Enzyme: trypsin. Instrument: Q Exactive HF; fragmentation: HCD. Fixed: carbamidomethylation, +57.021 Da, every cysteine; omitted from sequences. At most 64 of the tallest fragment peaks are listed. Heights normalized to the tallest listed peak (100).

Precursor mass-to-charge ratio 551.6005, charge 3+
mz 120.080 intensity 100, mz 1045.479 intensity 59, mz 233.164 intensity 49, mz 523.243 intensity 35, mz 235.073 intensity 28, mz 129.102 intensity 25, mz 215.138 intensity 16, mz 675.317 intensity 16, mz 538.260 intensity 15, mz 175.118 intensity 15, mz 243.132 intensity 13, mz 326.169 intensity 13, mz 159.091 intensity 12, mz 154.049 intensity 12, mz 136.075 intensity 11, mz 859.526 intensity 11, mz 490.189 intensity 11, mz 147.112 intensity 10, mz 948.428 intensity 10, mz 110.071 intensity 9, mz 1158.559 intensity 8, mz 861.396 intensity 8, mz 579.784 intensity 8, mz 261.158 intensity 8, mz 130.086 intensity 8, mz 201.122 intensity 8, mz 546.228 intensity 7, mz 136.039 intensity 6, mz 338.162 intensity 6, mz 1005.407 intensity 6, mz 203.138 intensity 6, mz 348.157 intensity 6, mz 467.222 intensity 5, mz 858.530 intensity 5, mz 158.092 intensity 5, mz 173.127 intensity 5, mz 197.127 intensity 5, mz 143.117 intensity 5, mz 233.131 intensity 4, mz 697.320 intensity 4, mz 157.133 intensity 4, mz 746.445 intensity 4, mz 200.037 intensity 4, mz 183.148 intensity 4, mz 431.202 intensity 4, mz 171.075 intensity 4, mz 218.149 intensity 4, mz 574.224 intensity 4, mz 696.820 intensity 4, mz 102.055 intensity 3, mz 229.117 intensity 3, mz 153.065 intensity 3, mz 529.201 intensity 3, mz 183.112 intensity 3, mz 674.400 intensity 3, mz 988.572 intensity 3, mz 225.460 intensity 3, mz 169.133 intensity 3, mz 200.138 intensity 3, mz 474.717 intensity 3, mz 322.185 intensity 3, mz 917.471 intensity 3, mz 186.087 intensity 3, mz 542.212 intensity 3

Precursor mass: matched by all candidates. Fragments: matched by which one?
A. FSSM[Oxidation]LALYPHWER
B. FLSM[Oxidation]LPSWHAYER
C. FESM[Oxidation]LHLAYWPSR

Best fit: B

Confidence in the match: very high
Fragment matches: {"imm E": 102.055, "imm H": 110.071, "imm F": 120.080, "imm Y": 136.075, "y1-17": 158.092, "imm W": 159.091, "int. LS-28": 173.127, "y1": 175.118, "int. LS-18": 183.112, "int. LS": 201.122, "a2": 233.164, "int. SM[Oxidation]": 235.073, "b2": 261.158, "y5^2": 338.162, "int. LSM[Oxidation]": 348.157, "y6^2": 431.202, "y3": 467.222, "y7^2": 474.717, "y8^2": 523.243, "y4": 538.260, "y9^2": 579.784, "y5": 675.317, "y11^2": 696.820, "y11^2 13C": 697.320, "y6": 861.396, "y7": 948.428, "y8": 1045.479, "y9": 1158.559}